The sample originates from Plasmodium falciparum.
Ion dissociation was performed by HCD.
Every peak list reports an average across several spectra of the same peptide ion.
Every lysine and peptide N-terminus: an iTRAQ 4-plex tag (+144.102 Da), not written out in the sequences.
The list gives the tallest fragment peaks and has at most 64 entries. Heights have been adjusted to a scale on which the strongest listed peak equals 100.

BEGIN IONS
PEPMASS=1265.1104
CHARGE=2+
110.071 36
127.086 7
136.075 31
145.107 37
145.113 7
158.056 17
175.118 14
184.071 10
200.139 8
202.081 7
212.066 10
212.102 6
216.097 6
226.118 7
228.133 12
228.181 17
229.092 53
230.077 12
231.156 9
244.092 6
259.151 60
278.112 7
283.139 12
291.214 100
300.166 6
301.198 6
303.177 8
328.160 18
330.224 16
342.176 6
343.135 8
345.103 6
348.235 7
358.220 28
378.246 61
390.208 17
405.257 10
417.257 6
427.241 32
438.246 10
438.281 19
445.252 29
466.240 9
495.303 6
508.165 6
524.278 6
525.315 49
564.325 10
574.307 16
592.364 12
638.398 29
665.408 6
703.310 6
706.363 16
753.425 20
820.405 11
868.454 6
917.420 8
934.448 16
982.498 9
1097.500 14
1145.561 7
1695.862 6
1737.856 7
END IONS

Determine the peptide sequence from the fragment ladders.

The 2+ precursor ion, m/z 1265.1104, has neutral mass 2528.206 Da.

y-ion series, C-terminus onward, starting at 19.018 (water plus a proton):
y1 291.214: +272.196 = K(+144.10)
y2 378.246: +87.032 = S
y3 525.315: +147.069 = F
y4 638.398: +113.083 = L/I
y5 753.425: +115.027 = D
y6 868.454: +115.029 = D
y7 982.498: +114.044 = N
y8 1145.561: +163.063 = Y
From the final y ion to the whole peptide (MH+): 1383.65 = a gap (residues unknown)

b series, read from the N-terminus, beginning at a proton (1.007):
b1 259.151: +258.144 = N with the terminal +144.10
b2 358.220: +99.069 = V
b3 445.252: +87.032 = S
b5 706.363: +261.111 = tentatively F + N, order unknown
b6 820.405: +114.042 = N
b7 934.448: +114.043 = N

b 934.448 plus y 1145.561 differs from the neutral mass plus two protons by 450.21 = a gap (residues unknown)

These singly charged ions give only part of the sequence: NVS<261.111>NN<450.21>YNDDLFSK. L = Leu or Ile.

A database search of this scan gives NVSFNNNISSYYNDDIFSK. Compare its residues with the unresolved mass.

Gap 261.111 -> FN (261.111)
Gap 450.21 -> ISSY (450.211)
Whole peptide: calculated 2528.206 Da, measured 2528.206.

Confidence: almost certain
Fragment ions:
  136.075 imm Y
  145.107 tag ion
  200.139 int. NI-28
  202.081 int. ND-28
  228.133 int. NI
  229.092 int. NN
  230.077 int. ND
  231.156 a1
  259.151 b1
  278.112 int. YN
  291.214 y1
  330.224 a2
  342.176 int. NNI
  343.135 int. NNN
  345.103 int. NDD
  358.220 b2
  378.246 y2
  417.257 a3
  427.241 b3-18
  445.252 b3
  508.165 int. YNDD
  525.315 y3
  574.307 b4-18
  638.398 y4
  706.363 b5
  753.425 y5
  820.405 b6
  868.454 y6
  917.420 b7-17
  934.448 b7
  982.498 y7
  1145.561 y8